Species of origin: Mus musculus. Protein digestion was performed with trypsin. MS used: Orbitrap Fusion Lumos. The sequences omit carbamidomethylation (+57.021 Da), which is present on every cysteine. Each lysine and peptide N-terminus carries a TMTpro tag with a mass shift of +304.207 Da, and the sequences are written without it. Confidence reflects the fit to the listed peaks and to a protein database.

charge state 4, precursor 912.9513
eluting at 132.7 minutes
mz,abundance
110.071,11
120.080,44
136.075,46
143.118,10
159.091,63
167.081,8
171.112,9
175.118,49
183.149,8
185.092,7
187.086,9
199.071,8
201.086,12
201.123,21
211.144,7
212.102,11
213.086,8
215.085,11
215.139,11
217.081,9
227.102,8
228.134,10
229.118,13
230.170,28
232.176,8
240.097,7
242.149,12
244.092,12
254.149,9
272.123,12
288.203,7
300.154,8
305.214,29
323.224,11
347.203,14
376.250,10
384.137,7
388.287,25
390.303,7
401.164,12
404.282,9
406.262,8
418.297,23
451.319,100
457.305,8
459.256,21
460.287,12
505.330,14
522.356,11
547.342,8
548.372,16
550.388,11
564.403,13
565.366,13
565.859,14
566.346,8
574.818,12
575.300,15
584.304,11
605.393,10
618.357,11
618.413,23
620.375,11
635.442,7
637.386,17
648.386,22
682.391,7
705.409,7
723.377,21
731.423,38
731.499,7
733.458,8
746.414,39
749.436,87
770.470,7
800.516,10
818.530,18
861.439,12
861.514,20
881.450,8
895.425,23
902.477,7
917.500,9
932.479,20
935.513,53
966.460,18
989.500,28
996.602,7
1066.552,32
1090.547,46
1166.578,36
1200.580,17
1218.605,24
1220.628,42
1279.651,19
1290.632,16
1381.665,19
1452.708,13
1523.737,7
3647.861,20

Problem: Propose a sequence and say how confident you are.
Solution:
  LETTWMTAVGLSEMAAEAAYQTGADQASITAR: 0.99

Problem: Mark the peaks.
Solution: Y immonium (136.075), internal AV-CO (143.118), W immonium (159.091), internal AV (171.112), y1 (175.118), internal SE-H2O (199.071), internal AE (201.086), internal LS (201.123), internal IT (215.139), internal SE (217.081), internal AVG (228.134), internal DQ (244.092), internal AAE (272.123), intact tag (305.214), y3 (347.203), a1 (390.303), b1 (418.297), y4 (460.287), b2 (547.342), y6 (618.357), b3 (648.386), b4-H2O (731.423), y7 (746.414), b4 (749.436), y8 (861.439), b5-H2O (917.500), y9 (932.479), b5 (935.513), y10 (989.500), b6 (1066.552), y11 (1090.547), y12 (1218.605), b8-H2O (1220.628), y13 (1381.665), y14 (1452.708), y15 (1523.737)

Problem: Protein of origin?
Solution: Diablo IAP-binding mitochondrial protein (Diablo, Q9JIQ3), residues 151 to 182.